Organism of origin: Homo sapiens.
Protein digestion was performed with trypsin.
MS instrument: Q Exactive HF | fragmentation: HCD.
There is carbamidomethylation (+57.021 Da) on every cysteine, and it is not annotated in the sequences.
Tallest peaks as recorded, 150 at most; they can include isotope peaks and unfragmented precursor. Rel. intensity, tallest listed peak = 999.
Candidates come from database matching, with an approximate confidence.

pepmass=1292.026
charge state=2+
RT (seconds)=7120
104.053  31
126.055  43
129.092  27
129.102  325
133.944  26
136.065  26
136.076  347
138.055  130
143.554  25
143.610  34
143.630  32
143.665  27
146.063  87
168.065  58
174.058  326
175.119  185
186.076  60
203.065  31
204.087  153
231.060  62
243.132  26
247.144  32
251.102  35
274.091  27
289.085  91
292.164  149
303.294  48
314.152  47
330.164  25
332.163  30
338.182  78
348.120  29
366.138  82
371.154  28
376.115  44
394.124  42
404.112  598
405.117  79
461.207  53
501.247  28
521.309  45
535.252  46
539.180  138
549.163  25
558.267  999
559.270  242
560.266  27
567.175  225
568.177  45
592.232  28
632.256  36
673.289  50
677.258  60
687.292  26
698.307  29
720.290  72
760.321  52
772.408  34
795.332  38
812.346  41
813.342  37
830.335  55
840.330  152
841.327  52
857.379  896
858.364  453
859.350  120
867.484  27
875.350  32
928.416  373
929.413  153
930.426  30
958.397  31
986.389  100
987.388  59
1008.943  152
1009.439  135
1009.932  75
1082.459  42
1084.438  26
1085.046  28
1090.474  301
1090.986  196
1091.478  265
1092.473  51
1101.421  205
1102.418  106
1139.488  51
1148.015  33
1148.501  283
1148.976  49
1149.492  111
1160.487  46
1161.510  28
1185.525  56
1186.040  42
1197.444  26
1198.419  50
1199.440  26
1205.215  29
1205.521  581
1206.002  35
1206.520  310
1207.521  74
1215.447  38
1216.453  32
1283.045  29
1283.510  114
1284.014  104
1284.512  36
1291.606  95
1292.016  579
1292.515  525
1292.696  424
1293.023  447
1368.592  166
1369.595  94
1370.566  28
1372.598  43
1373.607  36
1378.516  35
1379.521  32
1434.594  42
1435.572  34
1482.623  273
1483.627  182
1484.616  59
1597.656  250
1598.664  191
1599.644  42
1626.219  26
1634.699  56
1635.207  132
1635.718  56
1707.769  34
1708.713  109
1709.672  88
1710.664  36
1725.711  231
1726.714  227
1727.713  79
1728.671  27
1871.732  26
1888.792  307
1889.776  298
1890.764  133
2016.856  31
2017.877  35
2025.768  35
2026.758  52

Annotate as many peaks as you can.
| m/z | ion |
|---|---|
| 558.267 | y4 |
| 857.379 | y7 |
| 404.112 | b3 |
| 1205.521 | y11 |
| 1292.016 | precursor^2 |
| 1292.515 | precursor^2 M+1 |
| 1293.023 | precursor^2 M+2 |
| 928.416 | y8 |
| 136.076 | immonium Y |
| 174.058 | b1 |
| 1206.520 | y11 M+1 |
| 1888.792 | y16 |
| 1090.474 | y18^2 |
| 1148.501 | y10 |
| 1482.623 | y13 |
| 1597.656 | y14 |
| 559.270 | y4 M+1 |
| 1725.711 | y15 |
| 1726.714 | y15 M+1 |
| 567.175 | b4 |
| 1101.421 | b8 |
| 1598.664 | y14 M+1 |
| 175.119 | y1 |
| 1483.627 | y13 M+1 |
| 1368.592 | y12 |
| 929.413 | y8 M+1 |
| 840.330 | b6-18 |
| 1008.943 | y17^2 |
| 292.164 | int. YK |
| 539.180 | a4 |
| 1009.439 | y17^2 M+1 |
| 1283.510 | precursor-17^2 |
| 1102.418 | b8 M+1 |
| 1284.014 | precursor-17^2 M+1 |
| 986.389 | b7 |
| 1369.595 | y12 M+1 |
| 289.085 | b2 |
| 146.063 | a1 |
| 405.117 | b3 M+1 |
| 1727.713 | y15 M+2 |
| 338.182 | y2 |
| 1207.521 | y11 M+2 |
| 231.060 | int. DD |
| 677.258 | b5-18 |
| 987.388 | b7 M+1 |
| 2026.758 | b17 M+1 |
| 760.321 | y6 |
| 841.327 | b6-18 M+1 |
| 1198.419 | b9-17 |
| 673.289 | y5 |
| 535.252 | int. KYQD |
| 568.177 | b4 M+1 |
| 376.115 | a3 |
| 394.124 | int. DDY |
| 1215.447 | b9 |
| 1284.512 | precursor-17^2 M+2 |
| 1378.516 | b10 |
| 2025.768 | b17 |
| 1216.453 | b9 M+1 |
| 1379.521 | b10 M+1 |
| 958.397 | a7 |
| 2016.856 | y17 |
| 203.065 | int. SD |
| 104.053 | immonium M |
| 332.163 | int. YAP |
| 371.154 | int. APSD |
| 501.247 | y3 |
| 1871.732 | y16-17 |
| 1197.444 | b9-18 |
| 549.163 | b4-18 |

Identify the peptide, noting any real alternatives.
[Acetyl]-MDDYKYQDNYGGYAPSDGYYR, high, 99%

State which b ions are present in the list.
b1, b2, b3, b4, b7, b8, b9, b10 and b17.

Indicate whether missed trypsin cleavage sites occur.
Number missed: 1, directly after K5.

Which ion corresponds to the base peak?
Identity of m/z 558.267: y4 - the last 4 residues (GYYR), charge 1+.

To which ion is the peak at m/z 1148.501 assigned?
m/z 1148.501 is labelled y10, which refers to the last 10 residues (GYAPSDGYYR), charge 1+.